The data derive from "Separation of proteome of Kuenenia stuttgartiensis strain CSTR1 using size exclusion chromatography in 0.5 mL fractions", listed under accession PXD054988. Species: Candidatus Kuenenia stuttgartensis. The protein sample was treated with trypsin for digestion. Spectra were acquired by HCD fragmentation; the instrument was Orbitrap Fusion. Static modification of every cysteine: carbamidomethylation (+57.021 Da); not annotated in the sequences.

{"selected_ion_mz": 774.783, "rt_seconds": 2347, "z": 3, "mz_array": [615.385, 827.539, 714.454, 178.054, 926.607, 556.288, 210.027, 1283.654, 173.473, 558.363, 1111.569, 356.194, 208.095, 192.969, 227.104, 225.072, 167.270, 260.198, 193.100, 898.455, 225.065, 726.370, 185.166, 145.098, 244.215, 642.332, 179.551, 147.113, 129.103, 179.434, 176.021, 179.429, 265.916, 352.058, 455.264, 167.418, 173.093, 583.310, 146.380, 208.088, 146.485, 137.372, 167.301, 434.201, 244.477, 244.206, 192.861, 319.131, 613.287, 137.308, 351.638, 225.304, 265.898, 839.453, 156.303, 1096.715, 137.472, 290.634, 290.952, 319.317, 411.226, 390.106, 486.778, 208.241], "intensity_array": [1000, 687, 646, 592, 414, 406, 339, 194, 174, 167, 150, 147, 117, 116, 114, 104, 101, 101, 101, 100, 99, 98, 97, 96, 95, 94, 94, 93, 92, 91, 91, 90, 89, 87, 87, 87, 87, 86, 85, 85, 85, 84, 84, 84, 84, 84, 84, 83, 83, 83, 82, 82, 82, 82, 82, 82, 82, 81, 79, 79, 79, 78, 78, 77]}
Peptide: TAPELASDLLTNGLVLVGGGALIK (prob. 99%)
Chemical formula: C104H180N26O33 | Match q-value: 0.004 | Source protein: Cell shape-determining protein MreB (mreB, Q1PZZ1) | Protein's organism: Kuenenia stuttgartiensis | Neutral mass: 2321.327 Da | Residues the ladder does not order: T1-A2, P3-A6, S7-L9, L10-N12, G19-L22
Fragment matches:
129.103,y1-H2O
145.098,a2
147.113,y1
173.093,b2
260.198,y2
411.226,internal APEL
558.363,y6
583.310,b6
613.287,internal PELASD
615.385,y7
714.454,y8
827.539,y9
898.455,b9
926.607,y10
1096.715,y12
1283.654,b13